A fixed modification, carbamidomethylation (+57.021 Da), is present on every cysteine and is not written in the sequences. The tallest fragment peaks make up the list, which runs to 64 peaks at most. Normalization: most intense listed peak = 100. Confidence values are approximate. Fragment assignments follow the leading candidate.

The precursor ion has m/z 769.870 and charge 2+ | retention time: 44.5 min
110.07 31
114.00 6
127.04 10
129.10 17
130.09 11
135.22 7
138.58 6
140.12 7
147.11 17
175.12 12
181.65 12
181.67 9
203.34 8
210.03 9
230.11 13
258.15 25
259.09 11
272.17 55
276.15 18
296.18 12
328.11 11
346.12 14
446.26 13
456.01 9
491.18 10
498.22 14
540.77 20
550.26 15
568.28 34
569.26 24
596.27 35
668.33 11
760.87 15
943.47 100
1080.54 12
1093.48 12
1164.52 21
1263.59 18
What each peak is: {"immonium H": 110.07, "y(1)-18": 129.10, "y(1)-17": 130.09, "y(1)": 147.11, "y(2)-18": 258.15, "b(2)": 259.09, "y(2)": 276.15, "b(3)-18": 328.11, "b(3)": 346.12, "y(4)": 446.26, "y(10)^2": 540.77, "a(5)": 568.28, "int PVGEDA": 569.26, "b(5)": 596.27, "parent-18^2": 760.87, "y(9)": 943.47, "y(10)": 1080.54, "b(10)": 1093.48, "b(11)": 1164.52, "b(12)": 1263.59}
Best match: EESLHPVGEDAVEK
P(correct): 99%
Mods: none; Calculated mass: 1537.7260 Da; Share of listed intensity explained: 67%; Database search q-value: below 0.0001; Measured neutral mass: 1537.725 Da; Residues whose order the peaks leave open: P6-D10

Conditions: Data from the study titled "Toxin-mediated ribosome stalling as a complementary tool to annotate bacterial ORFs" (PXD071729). The sample derives from Mycobacterium tuberculosis H37Rv. Digestion enzyme: trypsin. Which instrument? Orbitrap Eclipse.